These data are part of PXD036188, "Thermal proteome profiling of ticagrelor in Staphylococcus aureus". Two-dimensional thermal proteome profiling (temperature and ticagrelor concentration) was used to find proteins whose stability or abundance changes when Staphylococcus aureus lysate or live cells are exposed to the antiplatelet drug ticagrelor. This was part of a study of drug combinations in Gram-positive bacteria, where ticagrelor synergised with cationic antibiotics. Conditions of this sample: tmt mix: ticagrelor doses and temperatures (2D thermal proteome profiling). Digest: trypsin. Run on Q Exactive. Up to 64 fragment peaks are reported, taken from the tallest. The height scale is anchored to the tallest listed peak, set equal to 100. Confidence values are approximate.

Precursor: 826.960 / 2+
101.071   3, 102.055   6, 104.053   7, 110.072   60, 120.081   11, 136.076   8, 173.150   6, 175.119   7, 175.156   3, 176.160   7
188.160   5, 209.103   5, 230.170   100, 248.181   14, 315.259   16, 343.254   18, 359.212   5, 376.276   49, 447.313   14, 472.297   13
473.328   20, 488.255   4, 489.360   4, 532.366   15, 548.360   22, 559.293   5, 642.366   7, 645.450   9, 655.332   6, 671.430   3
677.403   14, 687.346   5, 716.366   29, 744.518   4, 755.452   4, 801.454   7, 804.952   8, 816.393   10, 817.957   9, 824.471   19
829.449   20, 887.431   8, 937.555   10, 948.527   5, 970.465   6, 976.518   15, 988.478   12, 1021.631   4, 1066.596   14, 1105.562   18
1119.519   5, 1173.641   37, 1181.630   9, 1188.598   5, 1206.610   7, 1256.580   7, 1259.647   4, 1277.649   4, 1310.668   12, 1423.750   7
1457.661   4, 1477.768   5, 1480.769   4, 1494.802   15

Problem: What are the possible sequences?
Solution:
- [TMT6plex]-IEDELFETAK[TMT6plex] (0.99)

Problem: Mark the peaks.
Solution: 376.276 [y1], 447.313 [y2], 548.360 [y3], 677.403 [y4], 824.471 [y5], 937.555 [y6], 1066.596 [y7], 1181.630 [y8], 1310.668 [y9], 343.254 [b1], 472.297 [b2], 716.366 [b4], 829.449 [b5], 976.518 [b6], 1105.562 [b7], 1206.610 [b8], 1277.649 [b9], 1188.598 [b8-H2O], 1259.647 [b9-H2O], 315.259 [a1], 801.454 [a5], 948.527 [a6], 817.957 [p-H2O^2], 102.055 [imm. E], 120.081 [imm. F], 230.170 [whole tag]

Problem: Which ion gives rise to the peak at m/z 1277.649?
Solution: The peak at m/z 1277.649 belongs to b9, i.e. the first 9 residues (IEDELFETA), charge 1+.

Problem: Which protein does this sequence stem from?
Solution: Enolase (eno, O69174), residues 413 to 422.

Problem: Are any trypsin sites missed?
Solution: None.

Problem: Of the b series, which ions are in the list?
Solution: b1, b2, b4, b5, b6, b7, b8 and b9.